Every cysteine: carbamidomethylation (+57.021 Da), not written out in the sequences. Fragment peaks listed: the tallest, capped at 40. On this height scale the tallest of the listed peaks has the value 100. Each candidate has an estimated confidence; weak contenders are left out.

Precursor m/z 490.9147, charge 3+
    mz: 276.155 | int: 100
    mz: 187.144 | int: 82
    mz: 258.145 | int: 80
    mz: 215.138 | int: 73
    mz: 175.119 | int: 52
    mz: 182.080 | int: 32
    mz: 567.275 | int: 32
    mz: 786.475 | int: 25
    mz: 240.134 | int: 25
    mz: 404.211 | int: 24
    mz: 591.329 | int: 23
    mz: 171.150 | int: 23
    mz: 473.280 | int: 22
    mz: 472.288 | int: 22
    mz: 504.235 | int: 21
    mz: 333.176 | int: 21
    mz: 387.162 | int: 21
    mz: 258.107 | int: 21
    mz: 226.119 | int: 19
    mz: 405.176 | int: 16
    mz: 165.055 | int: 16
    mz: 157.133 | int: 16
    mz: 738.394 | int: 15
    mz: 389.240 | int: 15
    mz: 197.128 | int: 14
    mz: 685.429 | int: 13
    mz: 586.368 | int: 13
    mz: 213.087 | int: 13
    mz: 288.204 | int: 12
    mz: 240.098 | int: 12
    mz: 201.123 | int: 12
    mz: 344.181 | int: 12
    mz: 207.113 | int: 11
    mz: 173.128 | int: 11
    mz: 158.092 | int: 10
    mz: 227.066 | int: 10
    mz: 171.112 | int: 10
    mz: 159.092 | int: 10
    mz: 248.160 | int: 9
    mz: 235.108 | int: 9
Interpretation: KISWM[Oxidation]EIYAGEK
How sure: 90%
Alternative assignments: nothing close
Modifications: oxidation on M5; Chemical formula: C67H103N15O20S; Theoretical neutral mass: 1469.7225 Da; Precursor error: -0.1 ppm; Share of listed intensity explained: 31%; Bond coverage: 4 of 11; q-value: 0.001; Protein: Isocitrate dehydrogenase [NADP] (icd, Q1LJA8); Position in protein: 62-73; Neutral mass: 1469.722 Da; Order not shown by the fragments: K1-I7, E11-K12
Matched peaks:
276.16: y2
258.15: y2-18
567.28: y5
404.21: y4
333.18: y3
258.11: internal AGE
240.10: internal AGE-18
159.09: W immonium

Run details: The biological source of the sample is Cupriavidus metallidurans CH34. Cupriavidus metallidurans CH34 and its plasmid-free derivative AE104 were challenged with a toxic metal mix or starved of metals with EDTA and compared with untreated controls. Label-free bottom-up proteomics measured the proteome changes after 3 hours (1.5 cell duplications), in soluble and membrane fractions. Cleaved with trypsin. Which instrument and fragmentation? Orbitrap Exploris 480 and HCD.